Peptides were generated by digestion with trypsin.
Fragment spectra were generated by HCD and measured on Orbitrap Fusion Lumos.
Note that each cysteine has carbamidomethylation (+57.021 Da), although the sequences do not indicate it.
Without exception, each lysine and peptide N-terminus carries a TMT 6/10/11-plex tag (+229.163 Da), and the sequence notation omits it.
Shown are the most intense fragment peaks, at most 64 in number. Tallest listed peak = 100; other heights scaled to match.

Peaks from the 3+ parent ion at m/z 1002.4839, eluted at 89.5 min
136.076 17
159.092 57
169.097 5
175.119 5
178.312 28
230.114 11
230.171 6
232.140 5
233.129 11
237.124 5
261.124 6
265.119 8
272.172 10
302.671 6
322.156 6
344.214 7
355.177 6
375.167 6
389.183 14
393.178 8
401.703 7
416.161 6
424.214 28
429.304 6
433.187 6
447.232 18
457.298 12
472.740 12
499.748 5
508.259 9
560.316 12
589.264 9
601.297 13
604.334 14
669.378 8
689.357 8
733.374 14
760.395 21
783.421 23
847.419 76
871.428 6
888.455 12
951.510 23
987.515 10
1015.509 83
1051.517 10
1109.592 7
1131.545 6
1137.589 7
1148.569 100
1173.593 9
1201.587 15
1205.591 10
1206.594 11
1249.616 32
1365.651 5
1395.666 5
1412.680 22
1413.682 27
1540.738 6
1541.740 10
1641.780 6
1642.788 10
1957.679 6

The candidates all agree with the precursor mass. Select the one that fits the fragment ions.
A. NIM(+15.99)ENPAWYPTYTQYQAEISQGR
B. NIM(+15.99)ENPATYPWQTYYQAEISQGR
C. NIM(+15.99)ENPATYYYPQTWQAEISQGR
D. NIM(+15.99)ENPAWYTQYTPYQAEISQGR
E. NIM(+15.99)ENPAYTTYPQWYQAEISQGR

Pick D, NIM(+15.99)ENPAWYTQYTPYQAEISQGR. b and y ions matched: 16 for A, 14 for B, 13 for C, 20 for D and 15 for E.

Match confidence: confident
Annotation:
Imm-Y 136.076
Imm-W 159.092
internal PA 169.097
y1 175.119
internal TQ 230.114
cleaved tag 230.171
y2 232.140
internal PY-CO 233.129
internal YT-CO 237.124
internal PY 261.124
internal YT 265.119
b1 344.214
internal PAW 355.177
internal YTQ-H2O 375.167
internal PYQ 389.183
internal YTQ 393.178
a2 429.304
y4 447.232
b2 457.298
y5 560.316
internal PYQAE 589.264
b3 604.334
b4-CH4SO 669.378
y6 689.357
b4 733.374
y7 760.395
b5-CH4SO 783.421
b5 847.419
y8-NH3 871.428
y8 888.455
b7-CH4SO 951.510
a7 987.515
b7 1015.509
y9 1051.517
y10-NH3 1131.545
b8-CH4SO 1137.589
y10 1148.569
a8 1173.593
b8 1201.587
y11 1249.616
y12-NH3 1395.666
y12 1412.680
y12 13C 1413.682
y13 1540.738
y13 13C 1541.740
y14 1641.780
y14 13C 1642.788